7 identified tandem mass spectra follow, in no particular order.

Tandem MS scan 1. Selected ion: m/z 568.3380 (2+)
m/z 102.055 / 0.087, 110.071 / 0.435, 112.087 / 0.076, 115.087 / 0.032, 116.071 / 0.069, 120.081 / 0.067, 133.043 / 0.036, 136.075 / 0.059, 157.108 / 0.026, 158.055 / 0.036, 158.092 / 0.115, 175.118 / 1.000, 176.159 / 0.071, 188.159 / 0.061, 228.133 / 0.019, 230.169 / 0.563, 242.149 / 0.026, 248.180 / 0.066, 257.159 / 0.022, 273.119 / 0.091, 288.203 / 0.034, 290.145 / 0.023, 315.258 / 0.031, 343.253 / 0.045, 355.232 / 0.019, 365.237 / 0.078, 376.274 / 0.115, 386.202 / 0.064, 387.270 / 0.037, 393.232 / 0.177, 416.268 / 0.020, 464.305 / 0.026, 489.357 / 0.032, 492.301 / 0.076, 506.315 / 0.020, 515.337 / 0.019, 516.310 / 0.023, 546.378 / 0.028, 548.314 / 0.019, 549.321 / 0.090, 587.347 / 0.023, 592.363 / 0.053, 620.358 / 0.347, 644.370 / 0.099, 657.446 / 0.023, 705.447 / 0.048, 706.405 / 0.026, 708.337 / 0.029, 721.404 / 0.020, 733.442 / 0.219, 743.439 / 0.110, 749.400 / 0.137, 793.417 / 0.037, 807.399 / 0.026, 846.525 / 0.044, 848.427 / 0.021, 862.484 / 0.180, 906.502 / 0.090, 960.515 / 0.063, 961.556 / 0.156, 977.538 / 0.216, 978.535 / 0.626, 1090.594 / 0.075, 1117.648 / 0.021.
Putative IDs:
- [+229.1629]-YVGAILDR | confident
Assigned peaks:
112.087: immonium R-NH3
136.075: immonium Y
157.108: y(1)-H2O
158.092: y(1)-NH3
175.118: y(1)
228.133: int VGA
230.169: intact tag
242.149: int GAI
273.119: y(2)-NH3
290.145: y(2)
355.232: int GAIL
365.237: a(1)
386.202: y(3)-NH3
393.232: b(1)
464.305: a(2)
492.301: b(2)
516.310: y(4)
549.321: b(3)
587.347: y(5)
592.363: a(4)
620.358: b(4)
644.370: y(6)
705.447: a(5)
733.442: b(5)
743.439: y(7)
846.525: b(6)
961.556: b(7)

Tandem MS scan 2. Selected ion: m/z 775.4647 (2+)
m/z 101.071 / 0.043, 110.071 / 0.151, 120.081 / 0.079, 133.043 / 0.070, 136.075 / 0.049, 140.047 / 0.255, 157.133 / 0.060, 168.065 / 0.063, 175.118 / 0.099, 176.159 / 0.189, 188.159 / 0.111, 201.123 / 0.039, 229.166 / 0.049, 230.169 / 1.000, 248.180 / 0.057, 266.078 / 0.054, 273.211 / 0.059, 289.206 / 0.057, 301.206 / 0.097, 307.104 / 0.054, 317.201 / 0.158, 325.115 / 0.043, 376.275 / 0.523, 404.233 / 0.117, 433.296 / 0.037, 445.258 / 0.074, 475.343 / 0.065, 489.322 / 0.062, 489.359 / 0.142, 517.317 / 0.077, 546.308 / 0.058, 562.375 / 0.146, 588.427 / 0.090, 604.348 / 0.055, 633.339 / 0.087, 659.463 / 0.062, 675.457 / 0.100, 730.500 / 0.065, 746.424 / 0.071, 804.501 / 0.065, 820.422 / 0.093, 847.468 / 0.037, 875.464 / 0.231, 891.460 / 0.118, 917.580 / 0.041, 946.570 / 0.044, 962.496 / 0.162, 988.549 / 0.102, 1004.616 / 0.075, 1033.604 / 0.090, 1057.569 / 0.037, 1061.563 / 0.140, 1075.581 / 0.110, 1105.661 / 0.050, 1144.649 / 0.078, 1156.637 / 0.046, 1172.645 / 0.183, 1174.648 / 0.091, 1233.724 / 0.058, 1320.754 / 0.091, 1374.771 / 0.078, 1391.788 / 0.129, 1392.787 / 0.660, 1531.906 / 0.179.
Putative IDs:
- [+229.1629]-SSISSEAAVLK[+229.1629] | confident
Assigned peaks:
230.169: intact tag
289.206: a(1)
317.201: b(1)
376.275: y(1)
404.233: b(2)
489.322: a(3)
489.359: y(2)
517.317: b(3)
588.427: y(3)
604.348: b(4)
659.463: y(4)
730.500: y(5)
820.422: b(6)
891.460: b(7)
946.570: y(7)
962.496: b(8)
1033.604: y(8)
1061.563: b(9)
1156.637: b(10)-H2O
1174.648: b(10)
1233.724: y(10)

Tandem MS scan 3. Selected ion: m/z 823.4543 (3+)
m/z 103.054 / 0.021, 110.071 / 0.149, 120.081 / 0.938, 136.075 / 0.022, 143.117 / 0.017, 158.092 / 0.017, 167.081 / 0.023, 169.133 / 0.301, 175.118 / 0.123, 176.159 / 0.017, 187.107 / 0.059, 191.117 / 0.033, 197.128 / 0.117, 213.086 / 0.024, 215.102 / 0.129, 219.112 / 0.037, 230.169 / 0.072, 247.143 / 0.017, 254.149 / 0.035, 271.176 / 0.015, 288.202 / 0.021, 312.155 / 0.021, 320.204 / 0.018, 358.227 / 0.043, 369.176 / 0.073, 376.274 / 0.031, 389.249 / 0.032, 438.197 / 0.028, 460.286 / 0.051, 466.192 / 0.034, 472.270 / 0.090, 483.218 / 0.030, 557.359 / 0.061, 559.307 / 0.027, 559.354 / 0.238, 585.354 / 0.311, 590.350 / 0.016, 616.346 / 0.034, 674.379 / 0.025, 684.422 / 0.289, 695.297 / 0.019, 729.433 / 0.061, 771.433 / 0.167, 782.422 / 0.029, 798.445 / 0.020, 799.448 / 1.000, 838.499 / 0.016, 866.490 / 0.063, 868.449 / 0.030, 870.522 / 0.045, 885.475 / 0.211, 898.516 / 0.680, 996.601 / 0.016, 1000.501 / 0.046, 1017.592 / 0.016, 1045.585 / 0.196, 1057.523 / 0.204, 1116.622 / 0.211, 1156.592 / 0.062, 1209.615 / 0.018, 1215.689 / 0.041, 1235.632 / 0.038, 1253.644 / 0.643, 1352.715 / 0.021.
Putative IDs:
- [+229.1629]-QNLVDVFAVPVGDNPDVATLR | probable
Assigned peaks:
120.081: immonium F
158.092: y(1)-NH3
169.133: int VP-CO
175.118: y(1)
187.107: int VD-CO
191.117: int FA-CO
197.128: int VP
213.086: int PD
215.102: int VD
219.112: int FA
230.169: intact tag
247.143: int VF
254.149: int PVG
271.176: y(2)-NH3
288.202: y(2)
312.155: int PDV
358.227: b(1)
369.176: int PVGD
389.249: y(3)
460.286: y(4)
472.270: b(2)
483.218: int PVGDN
557.359: a(3)
559.354: y(5)
585.354: b(3)
674.379: y(6)
684.422: b(4)
771.433: y(7)
782.422: b(5)-NH3
799.448: b(5)
868.449: y(8)-NH3
870.522: a(6)
885.475: y(8)
898.516: b(6)
1000.501: y(9)
1017.592: a(7)
1045.585: b(7)
1057.523: y(10)
1116.622: b(8)
1156.592: y(11)
1215.689: b(9)
1235.632: y(12)-H2O
1253.644: y(12)
1352.715: y(13)

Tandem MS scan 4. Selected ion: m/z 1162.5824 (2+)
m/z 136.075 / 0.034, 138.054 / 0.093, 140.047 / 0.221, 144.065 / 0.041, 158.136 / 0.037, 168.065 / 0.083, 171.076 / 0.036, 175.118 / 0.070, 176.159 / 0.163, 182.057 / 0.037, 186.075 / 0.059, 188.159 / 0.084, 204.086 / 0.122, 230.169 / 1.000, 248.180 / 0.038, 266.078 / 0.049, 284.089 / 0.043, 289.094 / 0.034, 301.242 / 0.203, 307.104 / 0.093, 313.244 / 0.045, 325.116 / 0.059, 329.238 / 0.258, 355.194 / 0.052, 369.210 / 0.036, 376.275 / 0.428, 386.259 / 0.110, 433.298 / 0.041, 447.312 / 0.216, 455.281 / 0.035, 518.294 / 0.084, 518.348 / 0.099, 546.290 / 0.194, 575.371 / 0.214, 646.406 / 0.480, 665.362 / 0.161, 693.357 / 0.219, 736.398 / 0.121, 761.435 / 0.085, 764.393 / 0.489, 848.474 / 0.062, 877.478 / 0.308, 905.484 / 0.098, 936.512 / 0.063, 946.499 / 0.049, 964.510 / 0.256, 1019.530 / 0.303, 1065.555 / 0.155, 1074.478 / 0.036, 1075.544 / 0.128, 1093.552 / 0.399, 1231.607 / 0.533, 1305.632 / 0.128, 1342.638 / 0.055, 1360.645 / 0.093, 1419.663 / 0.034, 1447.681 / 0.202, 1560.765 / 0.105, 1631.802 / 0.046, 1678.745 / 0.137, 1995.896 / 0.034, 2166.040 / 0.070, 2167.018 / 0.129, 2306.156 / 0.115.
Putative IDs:
- [+229.1629]-VGC[+57.0215]FALSEPDNGSDAGAAK[+229.1629] | confident
Assigned peaks:
230.169: intact tag
301.242: a(1)
329.238: b(1)
376.275: y(1)
386.259: b(2)
447.312: y(2)
518.294: a(3)
518.348: y(3)
546.290: b(3)
575.371: y(4)
646.406: y(5)
665.362: a(4)
693.357: b(4)
736.398: a(5)
761.435: y(6)
764.393: b(5)
877.478: b(6)
905.484: y(8)
936.512: a(7)
946.499: b(7)-H2O
964.510: b(7)
1019.530: y(9)
1065.555: a(8)
1075.544: b(8)-H2O
1093.552: b(8)
1231.607: y(11)
1305.632: b(10)
1342.638: y(12)-H2O
1360.645: y(12)
1419.663: b(11)
1447.681: y(13)
1560.765: y(14)
1631.802: y(15)
1678.745: b(14)

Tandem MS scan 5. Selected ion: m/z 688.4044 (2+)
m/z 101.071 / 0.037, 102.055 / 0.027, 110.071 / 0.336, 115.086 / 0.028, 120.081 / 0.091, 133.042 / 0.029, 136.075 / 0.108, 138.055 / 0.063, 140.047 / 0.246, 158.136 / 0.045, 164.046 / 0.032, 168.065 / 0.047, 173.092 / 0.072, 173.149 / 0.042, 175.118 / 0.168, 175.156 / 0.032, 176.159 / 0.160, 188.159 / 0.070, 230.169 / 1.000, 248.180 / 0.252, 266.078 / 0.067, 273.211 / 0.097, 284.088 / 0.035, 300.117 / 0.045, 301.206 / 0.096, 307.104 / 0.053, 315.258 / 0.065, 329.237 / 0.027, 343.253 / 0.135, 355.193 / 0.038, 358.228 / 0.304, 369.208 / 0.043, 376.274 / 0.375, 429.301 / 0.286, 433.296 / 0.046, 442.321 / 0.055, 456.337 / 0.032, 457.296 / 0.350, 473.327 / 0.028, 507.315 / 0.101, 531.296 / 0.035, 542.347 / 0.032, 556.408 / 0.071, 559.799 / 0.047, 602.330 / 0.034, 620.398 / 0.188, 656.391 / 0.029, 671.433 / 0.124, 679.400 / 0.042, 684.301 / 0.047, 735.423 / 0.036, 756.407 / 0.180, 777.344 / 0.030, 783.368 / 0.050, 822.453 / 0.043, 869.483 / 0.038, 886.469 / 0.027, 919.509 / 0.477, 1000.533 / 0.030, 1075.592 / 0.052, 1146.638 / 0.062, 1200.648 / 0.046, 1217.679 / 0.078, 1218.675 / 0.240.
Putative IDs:
- [+229.1629]-AGVPSDIMK[+229.1629] | confident
Assigned peaks:
230.169: intact tag
273.211: a(1)
300.117: int PSD
301.206: b(1)
358.228: b(2)
376.274: y(1)
429.301: a(3)
457.296: b(3)
507.315: y(2)
620.398: y(3)
679.400: p-H2O 2+
735.423: y(4)
756.407: b(6)
822.453: y(5)
869.483: b(7)
919.509: y(6)
1000.533: b(8)
1075.592: y(8)

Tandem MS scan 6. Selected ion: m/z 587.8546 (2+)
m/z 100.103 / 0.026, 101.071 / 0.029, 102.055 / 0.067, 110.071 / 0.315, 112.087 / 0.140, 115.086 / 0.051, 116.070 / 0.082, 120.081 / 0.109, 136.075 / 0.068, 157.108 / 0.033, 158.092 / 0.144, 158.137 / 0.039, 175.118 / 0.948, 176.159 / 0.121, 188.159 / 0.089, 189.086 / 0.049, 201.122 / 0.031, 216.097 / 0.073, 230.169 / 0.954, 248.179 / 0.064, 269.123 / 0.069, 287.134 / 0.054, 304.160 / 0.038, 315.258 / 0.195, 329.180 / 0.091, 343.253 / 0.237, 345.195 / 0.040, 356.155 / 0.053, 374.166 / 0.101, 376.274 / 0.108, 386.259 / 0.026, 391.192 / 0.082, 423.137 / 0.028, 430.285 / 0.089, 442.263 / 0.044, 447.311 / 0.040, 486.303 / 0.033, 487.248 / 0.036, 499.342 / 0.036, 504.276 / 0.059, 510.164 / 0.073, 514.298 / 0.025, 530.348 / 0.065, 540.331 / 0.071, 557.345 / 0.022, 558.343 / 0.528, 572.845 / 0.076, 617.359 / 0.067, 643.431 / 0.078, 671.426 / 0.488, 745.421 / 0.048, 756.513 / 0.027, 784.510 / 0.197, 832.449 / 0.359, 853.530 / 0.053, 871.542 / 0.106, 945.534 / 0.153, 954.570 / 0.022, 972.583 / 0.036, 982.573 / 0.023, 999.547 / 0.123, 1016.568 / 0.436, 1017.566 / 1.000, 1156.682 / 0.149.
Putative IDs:
- [+229.1629]-LSQIISER | confident
Assigned peaks:
101.071: immonium Q
102.055: immonium E
112.087: immonium R-NH3
157.108: y(1)-H2O
158.092: y(1)-NH3
175.118: y(1)
201.122: int IS
216.097: int SQ
230.169: intact tag
287.134: y(2)-NH3
304.160: y(2)
315.258: a(1)
329.180: int SQI
343.253: b(1)
374.166: y(3)-NH3
391.192: y(3)
430.285: b(2)
442.263: int SQII
487.248: y(4)-NH3
504.276: y(4)
530.348: a(3)
540.331: b(3)-H2O
558.343: b(3)
617.359: y(5)
643.431: a(4)
671.426: b(4)
745.421: y(6)
756.513: a(5)
784.510: b(5)
832.449: y(7)
853.530: b(6)-H2O
871.542: b(6)
982.573: b(7)-H2O

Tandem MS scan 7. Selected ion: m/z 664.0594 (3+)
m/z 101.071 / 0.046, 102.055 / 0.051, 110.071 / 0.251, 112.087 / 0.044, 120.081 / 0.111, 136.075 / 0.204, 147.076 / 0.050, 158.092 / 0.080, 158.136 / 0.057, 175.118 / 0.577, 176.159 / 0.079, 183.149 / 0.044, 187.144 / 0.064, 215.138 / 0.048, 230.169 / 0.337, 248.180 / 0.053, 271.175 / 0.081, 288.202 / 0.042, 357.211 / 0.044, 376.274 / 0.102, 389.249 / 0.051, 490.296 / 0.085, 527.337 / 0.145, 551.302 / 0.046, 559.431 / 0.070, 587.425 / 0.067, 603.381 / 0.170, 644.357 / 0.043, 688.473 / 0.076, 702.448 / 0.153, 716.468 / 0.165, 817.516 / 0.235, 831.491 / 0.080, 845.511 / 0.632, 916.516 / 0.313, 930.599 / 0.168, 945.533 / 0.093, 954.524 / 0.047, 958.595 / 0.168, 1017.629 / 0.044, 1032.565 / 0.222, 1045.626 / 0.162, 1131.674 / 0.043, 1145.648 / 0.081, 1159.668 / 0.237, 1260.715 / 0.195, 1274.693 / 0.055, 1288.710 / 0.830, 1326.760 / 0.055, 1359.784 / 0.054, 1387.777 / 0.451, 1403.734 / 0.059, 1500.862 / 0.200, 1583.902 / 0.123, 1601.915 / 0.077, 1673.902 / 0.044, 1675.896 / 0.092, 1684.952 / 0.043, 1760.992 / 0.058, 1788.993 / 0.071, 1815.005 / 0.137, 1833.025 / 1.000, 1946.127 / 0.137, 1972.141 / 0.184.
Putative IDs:
- [+229.1629]-K[+229.1629]EEISNEVLTTLR | confident
Assigned peaks:
102.055: immonium E
112.087: immonium R-NH3
158.092: y(1)-NH3
175.118: y(1)
187.144: int LT-CO
215.138: int LT
230.169: intact tag
271.175: y(2)-NH3
288.202: y(2)
389.249: y(3)
490.296: y(4)
559.431: a(1)
587.425: b(1)
603.381: y(5)
688.473: a(2)
702.448: y(6)
716.468: b(2)
817.516: a(3)
831.491: y(7)
845.511: b(3)
930.599: a(4)
945.533: y(8)
958.595: b(4)
1017.629: a(5)
1032.565: y(9)
1045.626: b(5)
1131.674: a(6)
1145.648: y(10)
1159.668: b(6)
1260.715: a(7)
1274.693: y(11)
1288.710: b(7)
1359.784: a(8)
1387.777: b(8)
1403.734: y(12)
1500.862: b(9)
1583.902: b(10)-H2O
1601.915: b(10)
1684.952: b(11)-H2O

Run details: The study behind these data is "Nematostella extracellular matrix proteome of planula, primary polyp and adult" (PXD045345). Sample species: Nematostella vectensis. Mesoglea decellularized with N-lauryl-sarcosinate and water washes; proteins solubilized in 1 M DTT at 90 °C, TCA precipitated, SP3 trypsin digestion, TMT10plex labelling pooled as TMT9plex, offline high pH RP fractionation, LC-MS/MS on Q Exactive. Proteins were cut into peptides with trypsin. Spectra from Q Exactive.